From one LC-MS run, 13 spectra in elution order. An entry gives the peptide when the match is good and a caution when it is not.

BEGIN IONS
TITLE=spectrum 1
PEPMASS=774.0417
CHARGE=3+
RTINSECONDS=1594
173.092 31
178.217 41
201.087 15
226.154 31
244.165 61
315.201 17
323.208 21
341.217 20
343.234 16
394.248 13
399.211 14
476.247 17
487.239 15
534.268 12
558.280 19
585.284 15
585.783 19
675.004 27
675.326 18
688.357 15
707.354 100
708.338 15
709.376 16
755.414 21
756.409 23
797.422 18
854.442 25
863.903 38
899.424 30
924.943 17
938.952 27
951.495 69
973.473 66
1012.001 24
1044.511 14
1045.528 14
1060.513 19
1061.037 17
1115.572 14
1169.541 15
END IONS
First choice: AEPPKAPEQEQAAPGPAAGGEAPK + a sodium ion in place of a proton (+21.982 Da) (site open)
Match confidence: about even, 40%
Fragment matches: a2 173.092, b2 201.087, y2-H2O 226.154, y2 244.165, y3 315.201, PPK internal 323.208, y9++ 399.211, y11++ 476.247, y6 558.280, y21+++ 675.004, y22+++ 707.354, y9 797.422, y10 854.442, y18++ 863.903, y19++ 899.424, b20++ 938.952, y11 951.495, y21++ 1012.001, y22++ 1060.513

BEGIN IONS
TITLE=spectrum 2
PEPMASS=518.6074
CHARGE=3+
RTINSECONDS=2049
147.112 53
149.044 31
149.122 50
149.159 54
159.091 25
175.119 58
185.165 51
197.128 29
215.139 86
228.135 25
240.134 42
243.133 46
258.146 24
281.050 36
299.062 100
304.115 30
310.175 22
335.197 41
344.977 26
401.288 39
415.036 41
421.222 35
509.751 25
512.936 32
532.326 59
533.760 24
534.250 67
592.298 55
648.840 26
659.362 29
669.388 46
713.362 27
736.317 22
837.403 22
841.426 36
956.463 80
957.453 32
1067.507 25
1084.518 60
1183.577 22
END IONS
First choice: KEIVQDGDHMIIR
Match confidence: almost certain, 99%
Explained intensity: 57%
Fragment matches: y1 175.119, EI-CO internal 215.139, VQ internal 228.135, b2-H2O 240.134, EI internal 243.133, b2 258.146, y5++ 335.197, y3 401.288, y7++ 421.222, precursor-NH3+++ 512.936, y4 532.326, y9-H2O++ 533.760, y9-NH3++ 534.250, y10++ 592.298, y11++ 648.840, y5 669.388, y12++ 713.362, y7 841.426, y8 956.463, y9 1084.518, y10 1183.577

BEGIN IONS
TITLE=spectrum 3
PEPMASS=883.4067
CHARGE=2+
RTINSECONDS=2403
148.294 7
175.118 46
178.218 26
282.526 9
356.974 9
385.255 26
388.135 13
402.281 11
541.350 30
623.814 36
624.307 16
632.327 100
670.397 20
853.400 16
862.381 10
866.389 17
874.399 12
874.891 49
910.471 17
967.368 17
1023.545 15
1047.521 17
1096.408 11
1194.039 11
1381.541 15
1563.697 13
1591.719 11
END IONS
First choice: no confident match

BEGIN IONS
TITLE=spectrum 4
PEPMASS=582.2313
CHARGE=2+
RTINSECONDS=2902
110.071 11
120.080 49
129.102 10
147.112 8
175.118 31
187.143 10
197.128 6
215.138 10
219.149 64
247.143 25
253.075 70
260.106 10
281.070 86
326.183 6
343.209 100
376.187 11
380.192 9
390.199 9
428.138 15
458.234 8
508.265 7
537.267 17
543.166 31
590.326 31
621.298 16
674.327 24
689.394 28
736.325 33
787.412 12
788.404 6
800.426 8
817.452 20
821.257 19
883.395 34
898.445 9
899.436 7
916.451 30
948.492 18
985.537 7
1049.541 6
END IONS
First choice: C[Pyro-carbamidomethyl]HFDYDPAR
Match confidence: more likely than not, 75%
Fragment matches: Imm-H 110.071, Imm-F 120.080, y1 175.118, a2 253.075, b2 281.070, y3-NH3 326.183, y3 343.209, b3 428.138, y4 458.234, b4 543.166, y5 621.298, y6 736.325, b6 821.257, y7 883.395

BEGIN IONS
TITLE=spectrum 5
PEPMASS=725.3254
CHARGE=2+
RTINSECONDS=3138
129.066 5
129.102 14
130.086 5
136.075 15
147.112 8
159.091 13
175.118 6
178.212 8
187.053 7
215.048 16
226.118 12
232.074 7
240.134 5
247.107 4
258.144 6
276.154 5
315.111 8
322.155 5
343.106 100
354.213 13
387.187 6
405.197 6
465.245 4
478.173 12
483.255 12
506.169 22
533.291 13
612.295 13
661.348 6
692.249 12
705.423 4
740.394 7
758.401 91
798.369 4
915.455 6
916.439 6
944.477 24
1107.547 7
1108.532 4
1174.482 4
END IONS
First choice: C[Pyro-carbamidomethyl]AQYWPQKEEK
Match confidence: more likely than not, 75%
Fragment matches: y1-H2O 129.102, y1-NH3 130.086, Imm-Y 136.075, y1 147.112, Imm-W 159.091, a2 187.053, b2 215.048, PQ internal 226.118, y2-H2O 258.144, y2 276.154, a3 315.111, b3 343.106, PQK internal 354.213, y3-H2O 387.187, y3 405.197, a4 478.173, PQKE internal 483.255, b4 506.169, y4 533.291, PQKEE internal 612.295, y5 661.348, b5 692.249, y6-H2O 740.394, y6 758.401, y7 944.477, y8 1107.547, b9 1174.482

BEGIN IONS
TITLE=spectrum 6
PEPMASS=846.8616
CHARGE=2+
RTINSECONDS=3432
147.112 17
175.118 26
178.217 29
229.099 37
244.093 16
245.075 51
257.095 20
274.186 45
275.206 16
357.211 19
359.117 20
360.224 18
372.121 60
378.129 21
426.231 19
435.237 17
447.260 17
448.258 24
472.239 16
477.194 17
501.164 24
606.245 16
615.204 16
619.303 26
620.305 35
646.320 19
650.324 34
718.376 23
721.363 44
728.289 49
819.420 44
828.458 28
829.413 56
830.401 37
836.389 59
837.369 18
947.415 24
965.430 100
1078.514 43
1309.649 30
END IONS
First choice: C[Pyro-carbamidomethyl]LDENLEDASQC[Carbamidomethyl]KK
Match confidence: more likely than not, 75%
Fragment matches: y1 147.112, a2 229.099, EN internal 244.093, DE internal 245.075, b2 257.095, y2 275.206, DEN internal 359.117, b3 372.121, y3 435.237, b4 501.164, b5 615.204, y5 650.324, y6 721.363, b6 728.289, y7 836.389, y8-H2O 947.415, y8 965.430, y9 1078.514

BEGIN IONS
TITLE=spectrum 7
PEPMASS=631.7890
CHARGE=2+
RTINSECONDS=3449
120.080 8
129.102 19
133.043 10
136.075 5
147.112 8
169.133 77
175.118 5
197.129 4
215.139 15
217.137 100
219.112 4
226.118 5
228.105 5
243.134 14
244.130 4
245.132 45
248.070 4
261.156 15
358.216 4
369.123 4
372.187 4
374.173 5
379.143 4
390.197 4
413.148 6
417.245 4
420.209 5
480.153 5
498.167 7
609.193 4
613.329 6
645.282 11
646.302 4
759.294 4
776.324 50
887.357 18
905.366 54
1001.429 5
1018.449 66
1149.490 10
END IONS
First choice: LMIEMD[Dehydrated]GTENK
Match confidence: more likely than not, 65%
Not ruled out: LMIEMDGT[Dehydrated]ENK - less likely, 25%
Same sequence; the site is what is uncertain.
Fragment matches (best match): y1-H2O 129.102, y1 147.112, IE-CO internal 215.139, a2 217.137, IE internal 243.134, y2-NH3 244.130, b2 245.132, y2 261.156, b3 358.216, y3-H2O 372.187, MIE internal 374.173, y3 390.197, y6 645.282, y7-NH3 759.294, y7 776.324, y8-H2O 887.357, y8 905.366, y9-NH3 1001.429, y9 1018.449, y10 1149.490

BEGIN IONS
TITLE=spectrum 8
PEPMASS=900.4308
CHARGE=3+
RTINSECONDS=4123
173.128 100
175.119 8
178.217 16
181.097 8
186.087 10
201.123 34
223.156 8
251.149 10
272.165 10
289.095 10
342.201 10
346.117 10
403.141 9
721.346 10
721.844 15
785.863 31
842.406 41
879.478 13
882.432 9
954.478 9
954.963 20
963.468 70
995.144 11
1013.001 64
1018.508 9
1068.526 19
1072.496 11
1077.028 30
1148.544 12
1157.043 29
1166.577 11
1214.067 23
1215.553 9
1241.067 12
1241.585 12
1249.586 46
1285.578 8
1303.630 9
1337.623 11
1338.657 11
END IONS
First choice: SIANC[Carbamidomethyl]QVELLENC[Carbamidomethyl]GHSVVMERPR at M+1
Match confidence: almost certain, 99%
Explained intensity: 78%
Fragment matches: a2 173.128, y1 175.119, AN internal 186.087, b2 201.123, b3 272.165, C[Carbamidomethyl]Q internal 289.095, VEL internal 342.201, ANC[Carbamidomethyl] internal 346.117, NC[Carbamidomethyl]Q internal 403.141, y12++ 721.346, y12++ iso1 721.844, y13++ 785.863, y14++ 842.406, y16-NH3++ 954.963, y16++ 963.468, y17++ 1013.001, y18-NH3++ 1068.526, y18++ 1077.028, y19-NH3++ 1148.544, y19++ 1157.043, b21++ 1214.067, y21-NH3++ 1241.067, y21++ 1249.586

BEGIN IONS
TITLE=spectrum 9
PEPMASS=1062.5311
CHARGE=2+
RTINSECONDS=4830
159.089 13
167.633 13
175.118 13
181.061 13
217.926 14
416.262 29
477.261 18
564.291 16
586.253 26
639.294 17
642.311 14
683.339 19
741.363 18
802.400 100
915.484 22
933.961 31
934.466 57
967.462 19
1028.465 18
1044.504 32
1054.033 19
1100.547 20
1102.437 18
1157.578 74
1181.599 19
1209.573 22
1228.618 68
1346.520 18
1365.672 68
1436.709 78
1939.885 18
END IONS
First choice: GTVPFWAHAGNAIPSSDQIR
Match confidence: highly likely, 90%
Explained intensity: 72%
Fragment matches: Imm-W 159.089, y1 175.118, y3 416.262, PFWAH internal 639.294, y13++ 683.339, b7-H2O 741.363, y7 802.400, y8 915.484, y17++ 933.961, y17++ iso1 934.466, b9 967.462, y10 1100.547, y11 1157.578, b12 1209.573, y12 1228.618, y13 1365.672, y14 1436.709

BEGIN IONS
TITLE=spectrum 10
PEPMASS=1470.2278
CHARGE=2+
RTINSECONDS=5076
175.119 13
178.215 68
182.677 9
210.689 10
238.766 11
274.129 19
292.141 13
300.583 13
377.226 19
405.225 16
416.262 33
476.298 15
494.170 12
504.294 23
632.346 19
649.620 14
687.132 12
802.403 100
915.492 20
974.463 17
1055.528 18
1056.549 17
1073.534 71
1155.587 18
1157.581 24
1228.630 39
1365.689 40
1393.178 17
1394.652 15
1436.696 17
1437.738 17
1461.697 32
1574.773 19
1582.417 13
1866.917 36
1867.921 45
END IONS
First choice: GPHLVQSD[Dehydrated]GTVPFWAHAGNAIPSSDQIR
Match confidence: about even, 55%
Not ruled out: GPHLVQSDGT[Dehydrated]VPFWAHAGNAIPSSDQIR - less likely, 20%; GPHLVQS[Dehydrated]DGTVPFWAHAGNAIPSSDQIR - less likely, 15%
Same sequence; the site is what is uncertain.
Fragment matches (best match): y1 175.119, b3-H2O 274.129, b3 292.141, a4 377.226, b4 405.225, y3 416.262, a5 476.298, b5 504.294, b6 632.346, y7 802.403, y8 915.492, b10 974.463, b11-H2O 1055.528, b11 1073.534, y11 1157.581, y12 1228.630, y13 1365.689, y26++ 1393.178, y14 1436.696, precursor-NH3++ 1461.697, b15 1574.773, y17 1866.917, y17 iso1 1867.921

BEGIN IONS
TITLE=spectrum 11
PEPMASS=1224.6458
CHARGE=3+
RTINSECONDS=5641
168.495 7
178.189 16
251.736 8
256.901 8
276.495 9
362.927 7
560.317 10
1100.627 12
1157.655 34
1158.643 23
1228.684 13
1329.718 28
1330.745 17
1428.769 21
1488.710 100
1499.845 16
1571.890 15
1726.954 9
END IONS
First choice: HEVTAVFAADAM[Oxidation]ARLSGTVGVAAVTAGPGLTNTVTAVK at M+2
Match confidence: about even, 60%
Fragment matches: y11 1100.627, y12 1157.655, y13 1228.684, y14 1329.718, y16 1499.845, y19 1726.954

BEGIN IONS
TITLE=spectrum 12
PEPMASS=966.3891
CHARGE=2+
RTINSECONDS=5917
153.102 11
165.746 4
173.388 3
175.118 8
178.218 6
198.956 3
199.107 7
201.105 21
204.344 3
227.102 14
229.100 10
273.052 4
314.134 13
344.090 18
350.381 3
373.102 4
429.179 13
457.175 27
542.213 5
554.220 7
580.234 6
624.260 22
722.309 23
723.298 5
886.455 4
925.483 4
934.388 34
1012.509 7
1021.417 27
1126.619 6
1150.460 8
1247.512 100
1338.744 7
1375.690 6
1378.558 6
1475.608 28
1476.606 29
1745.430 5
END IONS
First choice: C[Pyro-carbamidomethyl]EALPMPESPDAANC[Carbamidomethyl]MR
Match confidence: more likely than not, 75%
Fragment matches: y1 175.118, PE-CO internal 199.107, PM-CO internal 201.105, PE internal 227.102, PM internal 229.100, b2 273.052, PES internal 314.134, b3 344.090, a4 429.179, b4 457.175, y4 580.234, y11++ 624.260, y6 722.309, y8 934.388, y9 1021.417, y10 1150.460, y11 1247.512, y12 1378.558, y13 1475.608, y13 iso1 1476.606

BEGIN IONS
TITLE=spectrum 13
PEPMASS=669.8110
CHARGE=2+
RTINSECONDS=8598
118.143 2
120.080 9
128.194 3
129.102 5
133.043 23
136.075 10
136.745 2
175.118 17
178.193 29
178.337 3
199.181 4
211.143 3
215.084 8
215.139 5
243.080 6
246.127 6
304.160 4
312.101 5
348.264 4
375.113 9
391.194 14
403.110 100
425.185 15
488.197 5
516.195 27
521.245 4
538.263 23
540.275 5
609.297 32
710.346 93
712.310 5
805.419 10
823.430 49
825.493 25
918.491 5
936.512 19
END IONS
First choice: C[Pyro-carbamidomethyl]VC[Carbamidomethyl]LLTAFSER
Match confidence: more likely than not, 75%
Fragment matches: Imm-F 120.080, Imm-C(cam) 133.043, y1 175.118, a2 215.084, LT internal 215.139, b2 243.080, y2 304.160, a3 375.113, y3 391.194, b3 403.110, a4 488.197, b4 516.195, y4 538.263, y5 609.297, y6 710.346, b6-H2O 712.310, y7-H2O 805.419, y7 823.430, y8 936.512

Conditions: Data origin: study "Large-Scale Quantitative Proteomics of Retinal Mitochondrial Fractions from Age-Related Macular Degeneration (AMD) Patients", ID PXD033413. The sample was obtained from Homo sapiens. Sample details: material: retinal pigment epithelium, organelle-enriched fraction; clinical group: early AMD (Minnesota Grading System stage 2). The enzyme used for digestion was trypsin. The mass spectrometer used for acquisition was Orbitrap Fusion Lumos.